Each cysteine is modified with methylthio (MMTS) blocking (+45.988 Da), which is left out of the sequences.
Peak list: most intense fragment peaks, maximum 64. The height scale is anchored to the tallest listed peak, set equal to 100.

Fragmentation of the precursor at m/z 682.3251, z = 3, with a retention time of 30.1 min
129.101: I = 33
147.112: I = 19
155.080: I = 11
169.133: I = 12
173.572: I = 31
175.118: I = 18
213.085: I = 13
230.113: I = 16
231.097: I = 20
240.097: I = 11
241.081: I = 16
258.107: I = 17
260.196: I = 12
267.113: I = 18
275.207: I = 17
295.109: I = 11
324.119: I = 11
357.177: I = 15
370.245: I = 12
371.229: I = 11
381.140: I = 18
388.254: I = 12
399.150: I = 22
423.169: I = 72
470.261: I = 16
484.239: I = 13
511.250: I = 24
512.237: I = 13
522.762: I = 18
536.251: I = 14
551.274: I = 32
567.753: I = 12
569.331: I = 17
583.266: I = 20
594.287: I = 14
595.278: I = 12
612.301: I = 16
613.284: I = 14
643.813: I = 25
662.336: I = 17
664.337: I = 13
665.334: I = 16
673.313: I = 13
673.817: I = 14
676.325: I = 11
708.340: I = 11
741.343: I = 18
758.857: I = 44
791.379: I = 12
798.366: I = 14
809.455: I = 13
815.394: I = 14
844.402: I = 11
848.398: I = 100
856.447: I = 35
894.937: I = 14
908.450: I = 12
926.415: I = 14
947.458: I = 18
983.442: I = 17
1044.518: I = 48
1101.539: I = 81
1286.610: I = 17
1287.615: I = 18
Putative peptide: QETGITEGQGPVGEEEEKK (very strong)
Modifications: none; Calculated mass: 2043.9597 Da; Mass error: -3.0 ppm; Bond coverage: 13 of 18; Source protein: Density-regulated protein (Denr, Q9CQJ6); Protein positions: 76-94; Precursor neutral mass: 2043.953 Da; Residues whose order the peaks leave open: Q1-E2, T3-G4, G8-Q9
Fragment assignments: y1 = 147.11, y2 = 275.21, y5 = 662.34, y6 = 791.38, y7 = 848.40, y8 = 947.46, y9 = 1044.52, y9(2+) = 522.76, y10 = 1101.54, y10(2+) = 551.27, y12 = 1286.61, y12(2+) = 643.81, y13(2+) = 708.34, y14(2+) = 758.86, y15(2+) = 815.39, b2 = 258.11, y1-H2O = 129.10, b2-H2O = 240.10, b2-NH3 = 241.08, b4-NH3 = 399.15, b5-H2O = 511.25, b5-NH3 = 512.24, b6-H2O = 612.30, b6-NH3 = 613.28, b7-H2O = 741.34, b8-H2O = 798.37, b9-H2O = 926.42, b10-H2O = 983.44, a2 = 230.11, parent-H2O(3+) = 676.33, internal-GP = 155.08, internal-ET-H2O = 213.09, internal-ET = 231.10, y12 iso1 = 1287.62

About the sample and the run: The sample comes from Mus musculus. Experimental condition: material: lacrimal gland; strain: BALB/c; health: healthy control; time: 38 weeks of age; extract: urea lysate, S-Trap tryptic digest. Enzymatic digestion was performed using trypsin. Data were collected with HCD fragmentation on Orbitrap Fusion ETD.